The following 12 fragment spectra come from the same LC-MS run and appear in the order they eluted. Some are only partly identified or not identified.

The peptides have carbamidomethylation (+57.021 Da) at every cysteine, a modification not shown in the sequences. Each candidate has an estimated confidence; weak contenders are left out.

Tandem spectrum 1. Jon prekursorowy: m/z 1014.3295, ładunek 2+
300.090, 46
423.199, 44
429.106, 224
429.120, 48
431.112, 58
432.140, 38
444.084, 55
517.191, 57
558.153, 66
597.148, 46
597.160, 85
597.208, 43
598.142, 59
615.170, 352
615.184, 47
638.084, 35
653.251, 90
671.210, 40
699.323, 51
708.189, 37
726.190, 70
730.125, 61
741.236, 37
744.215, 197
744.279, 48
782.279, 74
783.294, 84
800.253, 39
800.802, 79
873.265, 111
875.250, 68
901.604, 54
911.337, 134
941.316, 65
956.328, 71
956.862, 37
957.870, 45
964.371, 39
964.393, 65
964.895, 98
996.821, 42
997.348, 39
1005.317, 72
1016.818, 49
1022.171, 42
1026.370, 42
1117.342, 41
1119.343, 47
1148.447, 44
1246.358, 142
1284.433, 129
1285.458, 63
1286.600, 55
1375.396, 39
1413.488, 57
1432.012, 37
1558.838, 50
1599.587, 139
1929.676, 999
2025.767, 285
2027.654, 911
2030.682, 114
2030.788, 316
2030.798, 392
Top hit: NNT(+79.97)AAETEDDES(+79.97)DGEDR
Confidence: 0.50
Alternative assignments: NNTAAET(+79.97)EDDES(+79.97)DGEDR 0.10
The doubt is over which residue is modified.
Identified fragments (top candidate):
* 615.184 = y10-17^2
* 782.279 = b7
* 1005.317 = p-18^2
* 1117.342 = y9
* 1246.358 = y10

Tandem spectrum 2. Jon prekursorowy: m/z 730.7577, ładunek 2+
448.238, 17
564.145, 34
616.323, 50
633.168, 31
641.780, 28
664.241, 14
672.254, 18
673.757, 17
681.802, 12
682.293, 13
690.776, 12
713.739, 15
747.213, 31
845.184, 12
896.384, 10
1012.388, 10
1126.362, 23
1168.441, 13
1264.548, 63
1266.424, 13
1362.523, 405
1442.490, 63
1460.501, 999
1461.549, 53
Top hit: GHS(+79.97)SDS(+79.97)NPAICR
Confidence: 0.60
Alternative assignments: GHSS(+79.97)DS(+79.97)NPAICR 0.30
The doubt is over which residue is modified.
Identified fragments (top candidate):
* 448.238 = y3
* 564.145 = b5
* 616.323 = y5
* 633.168 = b6-98
* 747.213 = b7-98
* 845.184 = b7
* 1012.388 = y8
* 1126.362 = b10
* 1168.441 = y10-98
* 1266.424 = y10
* 1460.501 = p

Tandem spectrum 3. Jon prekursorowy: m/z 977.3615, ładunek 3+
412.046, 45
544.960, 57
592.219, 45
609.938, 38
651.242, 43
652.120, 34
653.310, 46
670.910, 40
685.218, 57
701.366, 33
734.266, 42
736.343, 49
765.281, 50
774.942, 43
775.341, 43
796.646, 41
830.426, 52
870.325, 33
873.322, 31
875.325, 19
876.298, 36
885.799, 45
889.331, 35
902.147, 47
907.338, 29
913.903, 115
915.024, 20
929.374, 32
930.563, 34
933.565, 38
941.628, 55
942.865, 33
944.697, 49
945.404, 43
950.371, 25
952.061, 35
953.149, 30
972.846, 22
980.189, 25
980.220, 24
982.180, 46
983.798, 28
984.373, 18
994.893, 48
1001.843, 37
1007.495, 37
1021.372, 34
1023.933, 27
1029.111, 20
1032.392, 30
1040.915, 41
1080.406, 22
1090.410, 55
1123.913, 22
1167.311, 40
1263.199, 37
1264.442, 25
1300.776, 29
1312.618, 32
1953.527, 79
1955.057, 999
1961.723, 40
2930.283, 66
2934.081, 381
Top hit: no peptide assigned

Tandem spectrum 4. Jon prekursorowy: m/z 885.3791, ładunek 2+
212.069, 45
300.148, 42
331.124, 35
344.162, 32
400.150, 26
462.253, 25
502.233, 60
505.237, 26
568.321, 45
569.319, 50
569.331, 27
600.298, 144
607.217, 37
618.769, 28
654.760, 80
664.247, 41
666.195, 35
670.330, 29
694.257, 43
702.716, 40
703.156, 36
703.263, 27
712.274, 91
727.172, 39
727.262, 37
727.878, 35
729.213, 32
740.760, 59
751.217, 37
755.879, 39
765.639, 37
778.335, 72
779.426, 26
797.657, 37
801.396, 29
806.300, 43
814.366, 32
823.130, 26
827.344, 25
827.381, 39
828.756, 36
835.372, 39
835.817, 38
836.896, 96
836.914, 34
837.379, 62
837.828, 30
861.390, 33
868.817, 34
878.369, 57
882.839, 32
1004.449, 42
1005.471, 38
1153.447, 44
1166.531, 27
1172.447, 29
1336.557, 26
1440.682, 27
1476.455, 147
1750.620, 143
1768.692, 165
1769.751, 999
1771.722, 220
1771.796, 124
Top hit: SQDVAVS(+79.97)PQQQQCSK
Confidence: 0.45
Alternative assignments: SQDVAVSPQQQQCS(+79.97)K 0.10
The doubt is over which residue is modified.
Identified fragments (top candidate):
* 331.124 = b3
* 502.233 = y8^2
* 600.298 = b6
* 1153.447 = y9-17
* 1769.751 = p

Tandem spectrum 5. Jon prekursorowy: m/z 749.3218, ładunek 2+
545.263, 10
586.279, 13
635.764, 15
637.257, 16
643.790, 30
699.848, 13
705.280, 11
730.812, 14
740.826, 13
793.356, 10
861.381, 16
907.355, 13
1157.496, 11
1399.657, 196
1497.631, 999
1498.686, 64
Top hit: LDESMERPES(+79.97)PK
Confidence: 0.90
Calculated mass: 1496.6218 Da
Precursor mass error: +4.8 ppm
Bonds covered: 2 of 11
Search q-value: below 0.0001
Identified fragments:
* 586.279 = y10-98^2
* 637.257 = y5
* 643.790 = y11-98^2
* 705.280 = b6
* 793.356 = y6
* 861.381 = b7
* 1497.631 = p

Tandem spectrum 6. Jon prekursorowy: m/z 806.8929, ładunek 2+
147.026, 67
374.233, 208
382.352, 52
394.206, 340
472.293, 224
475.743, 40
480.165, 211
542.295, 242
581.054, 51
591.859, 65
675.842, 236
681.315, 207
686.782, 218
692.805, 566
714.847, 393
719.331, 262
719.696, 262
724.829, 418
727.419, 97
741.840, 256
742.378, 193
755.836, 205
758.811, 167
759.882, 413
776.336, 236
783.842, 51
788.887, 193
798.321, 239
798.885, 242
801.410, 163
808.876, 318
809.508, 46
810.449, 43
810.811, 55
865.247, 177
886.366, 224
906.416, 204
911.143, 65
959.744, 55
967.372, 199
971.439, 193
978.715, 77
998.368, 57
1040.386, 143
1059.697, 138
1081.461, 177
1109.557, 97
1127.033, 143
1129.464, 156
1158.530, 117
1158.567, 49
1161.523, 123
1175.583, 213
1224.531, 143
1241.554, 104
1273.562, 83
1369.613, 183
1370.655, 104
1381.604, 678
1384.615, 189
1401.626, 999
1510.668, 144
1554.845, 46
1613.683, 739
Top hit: LVQNSTY(+79.97)QNIQPK
Confidence: 0.85
Calculated mass: 1611.7658 Da
Precursor mass error: +3.4 ppm
Bonds covered: 5 of 12
Identified fragments:
* 542.295 = b5
* 727.419 = y6
* 741.840 = y12-17^2
* 886.366 = b7
* 1158.530 = y9
* 1224.531 = b10-17
* 1241.554 = b10
* 1369.613 = b11

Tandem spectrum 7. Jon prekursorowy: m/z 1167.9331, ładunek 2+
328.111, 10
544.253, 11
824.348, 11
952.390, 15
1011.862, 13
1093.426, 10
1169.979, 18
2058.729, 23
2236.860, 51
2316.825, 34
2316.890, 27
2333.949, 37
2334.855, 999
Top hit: RS(+79.97)GPTDDGEEEMEEDTVTNGS
Confidence: 0.25
Alternative assignments: RSGPT(+79.97)DDGEEEMEEDTVTNGS 0.10; RSGPTDDGEEEMEEDT(+79.97)VTNGS 0.10; RSGPTDDGEEEMEEDTVT(+79.97)NGS 0.05
The doubt is over which residue is modified.
Identified fragments (top candidate):
* 2058.729 = b18
* 2334.855 = p

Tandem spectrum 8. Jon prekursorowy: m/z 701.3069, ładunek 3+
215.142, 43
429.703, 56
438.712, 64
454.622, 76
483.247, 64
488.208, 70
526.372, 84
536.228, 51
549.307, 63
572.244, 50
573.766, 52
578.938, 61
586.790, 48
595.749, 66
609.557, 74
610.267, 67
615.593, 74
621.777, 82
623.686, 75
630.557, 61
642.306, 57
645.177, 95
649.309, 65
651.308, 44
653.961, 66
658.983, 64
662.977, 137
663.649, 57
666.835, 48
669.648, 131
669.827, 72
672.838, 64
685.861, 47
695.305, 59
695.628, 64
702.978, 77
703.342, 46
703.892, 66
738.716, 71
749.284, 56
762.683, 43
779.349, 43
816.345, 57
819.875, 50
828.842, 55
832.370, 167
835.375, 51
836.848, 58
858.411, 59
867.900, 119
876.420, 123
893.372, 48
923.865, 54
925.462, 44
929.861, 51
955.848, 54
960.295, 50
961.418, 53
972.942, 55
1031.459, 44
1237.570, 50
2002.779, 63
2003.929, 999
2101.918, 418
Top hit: S(+79.97)SLPLDHGSPAQENPESEK
Confidence: 0.50
Alternative assignments: SS(+79.97)LPLDHGSPAQENPESEK 0.30; SSLPLDHGS(+79.97)PAQENPESEK 0.10
The doubt is over which residue is modified.
Identified fragments (top candidate):
* 438.712 = b9-98^2
* 536.228 = b10^2
* 578.938 = y16^3
* 586.790 = b12-98^2
* 651.308 = b13-98^2
* 695.305 = p-18^3
* 695.628 = p-17^3
* 832.370 = y7
* 867.900 = y16^2
* 876.420 = b9-98
* 1031.459 = y9
* 2101.918 = p

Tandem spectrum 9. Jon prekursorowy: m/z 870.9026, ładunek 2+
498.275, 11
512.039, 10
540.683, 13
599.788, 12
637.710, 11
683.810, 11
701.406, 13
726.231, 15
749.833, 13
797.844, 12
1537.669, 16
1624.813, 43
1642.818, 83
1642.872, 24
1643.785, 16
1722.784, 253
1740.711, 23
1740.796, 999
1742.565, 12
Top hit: EISNS(+79.97)DGTRPVGMLGK
Confidence: 0.50
Alternative assignments: EIS(+79.97)NSDGTRPVGMLGK 0.40
The doubt is over which residue is modified.
Identified fragments (top candidate):
* 701.406 = y7
* 726.231 = b6
* 749.833 = y14^2
* 797.844 = b15^2
* 1537.669 = b14
* 1740.796 = p

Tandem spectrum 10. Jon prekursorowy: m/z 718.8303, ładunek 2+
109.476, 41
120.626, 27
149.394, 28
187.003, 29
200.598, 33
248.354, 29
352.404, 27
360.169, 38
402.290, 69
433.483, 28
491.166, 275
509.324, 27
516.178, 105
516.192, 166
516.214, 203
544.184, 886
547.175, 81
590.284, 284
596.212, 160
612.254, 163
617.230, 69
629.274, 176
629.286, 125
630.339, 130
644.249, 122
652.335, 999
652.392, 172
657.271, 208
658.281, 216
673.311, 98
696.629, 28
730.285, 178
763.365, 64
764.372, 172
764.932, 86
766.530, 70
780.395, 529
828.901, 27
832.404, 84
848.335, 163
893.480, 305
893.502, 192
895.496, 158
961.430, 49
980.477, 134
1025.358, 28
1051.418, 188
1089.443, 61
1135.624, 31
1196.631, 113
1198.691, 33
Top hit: Y(+79.97)SNVIQPSSFSK
Confidence: 0.80
Alternative assignments: YS(+79.97)NVIQPSSFSK 0.10
The doubt is over which residue is modified.
Identified fragments (top candidate):
* 516.192 = a4
* 544.184 = b4
* 629.274 = a5
* 652.335 = y6
* 657.271 = b5
* 763.365 = y7-17
* 780.395 = y7
* 893.480 = y8

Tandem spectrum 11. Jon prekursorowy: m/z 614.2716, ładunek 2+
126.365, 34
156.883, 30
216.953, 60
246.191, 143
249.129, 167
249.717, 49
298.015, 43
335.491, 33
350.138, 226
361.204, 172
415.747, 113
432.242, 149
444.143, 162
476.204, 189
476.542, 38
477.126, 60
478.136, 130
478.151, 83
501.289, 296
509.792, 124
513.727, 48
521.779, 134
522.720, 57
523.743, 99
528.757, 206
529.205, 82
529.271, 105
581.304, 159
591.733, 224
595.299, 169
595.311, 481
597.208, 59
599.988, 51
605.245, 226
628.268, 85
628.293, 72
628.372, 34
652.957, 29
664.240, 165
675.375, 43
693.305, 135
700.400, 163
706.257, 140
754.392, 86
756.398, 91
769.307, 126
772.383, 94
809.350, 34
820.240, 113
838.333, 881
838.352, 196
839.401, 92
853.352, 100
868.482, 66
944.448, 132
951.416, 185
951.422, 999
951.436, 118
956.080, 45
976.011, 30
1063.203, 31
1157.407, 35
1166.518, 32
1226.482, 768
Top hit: EFIY(+79.97)YADVK
Confidence: 0.98
Calculated mass: 1226.5261 Da
Precursor mass error: +2.1 ppm
Bonds covered: 5 of 8
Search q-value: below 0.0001
Identified fragments:
* 361.204 = y3
* 432.242 = y4
* 476.204 = y7^2
* 478.136 = internal-Y(+79.97)YA
* 595.311 = y5
* 838.333 = y6
* 951.422 = y7

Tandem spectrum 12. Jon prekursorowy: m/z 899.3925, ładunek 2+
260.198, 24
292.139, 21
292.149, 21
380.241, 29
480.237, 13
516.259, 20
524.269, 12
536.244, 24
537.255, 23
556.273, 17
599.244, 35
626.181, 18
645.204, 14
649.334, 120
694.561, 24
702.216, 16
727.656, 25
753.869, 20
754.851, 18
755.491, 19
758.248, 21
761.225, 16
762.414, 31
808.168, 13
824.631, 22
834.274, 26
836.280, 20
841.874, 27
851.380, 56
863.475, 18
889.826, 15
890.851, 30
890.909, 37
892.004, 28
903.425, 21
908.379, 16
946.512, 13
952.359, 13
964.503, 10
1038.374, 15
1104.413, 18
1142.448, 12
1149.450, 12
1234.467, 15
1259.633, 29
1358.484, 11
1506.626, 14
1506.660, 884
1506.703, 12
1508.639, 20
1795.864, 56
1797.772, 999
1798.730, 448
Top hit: YQPSY(+79.97)DTTILTEMR
Confidence: 0.85
Calculated mass: 1796.7692 Da
Precursor mass error: +0.7 ppm
Bonds covered: 6 of 13
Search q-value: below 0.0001
Identified fragments:
* 536.244 = y4
* 649.334 = y5
* 702.216 = b5-17
* 762.414 = y6
* 834.274 = b6
* 863.475 = y7
* 946.512 = y8-18
* 964.503 = y8
* 1149.450 = b9
* 1506.660 = y12
* 1797.772 = p

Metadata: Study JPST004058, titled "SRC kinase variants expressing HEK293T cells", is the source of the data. The biological source of the sample is Homo sapiens. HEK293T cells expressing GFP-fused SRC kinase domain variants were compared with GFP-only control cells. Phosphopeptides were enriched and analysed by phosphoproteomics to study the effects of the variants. The sample: strain: HEK293T; material: cell lysate; extract: TiO2 phosphopeptide enrichment. Digestion: trypsin.